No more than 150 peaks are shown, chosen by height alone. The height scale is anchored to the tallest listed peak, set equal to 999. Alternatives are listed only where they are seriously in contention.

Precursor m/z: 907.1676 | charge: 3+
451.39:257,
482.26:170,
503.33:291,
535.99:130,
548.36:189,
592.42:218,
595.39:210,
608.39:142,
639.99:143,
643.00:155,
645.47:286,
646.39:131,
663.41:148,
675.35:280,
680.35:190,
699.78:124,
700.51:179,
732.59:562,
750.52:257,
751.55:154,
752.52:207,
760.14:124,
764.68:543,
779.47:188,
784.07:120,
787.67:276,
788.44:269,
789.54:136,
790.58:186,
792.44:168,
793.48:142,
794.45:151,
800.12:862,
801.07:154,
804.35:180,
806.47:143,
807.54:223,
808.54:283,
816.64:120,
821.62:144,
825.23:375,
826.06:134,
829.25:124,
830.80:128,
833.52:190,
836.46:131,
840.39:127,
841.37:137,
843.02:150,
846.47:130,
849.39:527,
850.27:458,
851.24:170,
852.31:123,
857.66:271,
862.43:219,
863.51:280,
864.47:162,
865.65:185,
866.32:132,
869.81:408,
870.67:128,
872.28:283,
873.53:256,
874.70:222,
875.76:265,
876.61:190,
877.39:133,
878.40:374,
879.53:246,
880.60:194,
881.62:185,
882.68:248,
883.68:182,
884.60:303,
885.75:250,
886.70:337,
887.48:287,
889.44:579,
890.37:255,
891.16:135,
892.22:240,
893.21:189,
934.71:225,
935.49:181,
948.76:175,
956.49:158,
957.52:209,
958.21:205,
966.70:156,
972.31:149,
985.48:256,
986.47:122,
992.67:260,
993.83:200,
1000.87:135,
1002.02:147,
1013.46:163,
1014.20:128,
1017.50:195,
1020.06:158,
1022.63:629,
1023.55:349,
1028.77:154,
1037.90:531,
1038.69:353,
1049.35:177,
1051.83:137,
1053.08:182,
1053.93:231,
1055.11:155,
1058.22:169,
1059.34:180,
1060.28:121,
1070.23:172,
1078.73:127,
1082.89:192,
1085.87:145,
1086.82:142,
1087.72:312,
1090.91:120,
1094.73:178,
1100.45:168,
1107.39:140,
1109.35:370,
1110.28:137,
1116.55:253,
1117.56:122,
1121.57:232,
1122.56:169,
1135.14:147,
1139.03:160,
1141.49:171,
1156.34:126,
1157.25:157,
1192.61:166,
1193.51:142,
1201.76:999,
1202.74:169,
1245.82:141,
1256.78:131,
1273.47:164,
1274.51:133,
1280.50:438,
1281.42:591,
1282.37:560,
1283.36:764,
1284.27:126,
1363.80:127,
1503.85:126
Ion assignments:
503.33	y4
675.35	y6 +GD
1022.63	y9 +SFL
1121.57	y10 +V
1192.61	y11 +A
825.23	y15^2
884.60	b2 +(tmtpro)-K(tmtpro)F
764.68	b8^2
800.12	b9^2 +A
849.39	b10^2 +V
966.70	b12^2 +SF
1051.83	b14^2 +LG
1109.35	b15^2 +D
1273.47	b18^2 +SLQ
1023.55	y9 iso1
1122.56	y10 iso1
1193.51	y11 iso1
Peptide candidates: {"(tmtpro)-K(tmtpro)FGEITNEAVSFLGDSLQR": 0.99}
PTMs: a TMTpro tag on the N-terminus and a TMTpro tag on K1 | Molecular formula: C109[13C]14H197N27[15N]4O37 | Bond coverage: 10 of 18 | Protein: Protein furry homolog-like (FRYL, O94915) | Residues: 2720-2738 | Protein's organism: Homo sapiens | Neutral mass: 2718.481 Da | Order taken from the database: K1-F2, G3-E4, I5-E8, S11-F12, S16-Q18

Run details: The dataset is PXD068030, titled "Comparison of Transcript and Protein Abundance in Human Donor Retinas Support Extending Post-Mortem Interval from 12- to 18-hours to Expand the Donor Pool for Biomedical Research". The sample comes from Homo sapiens. Enzyme used for proteolysis: trypsin. Instrument = Orbitrap Eclipse; fragmentation = CID. MS2 resolution: low (0.5 m/z tolerance).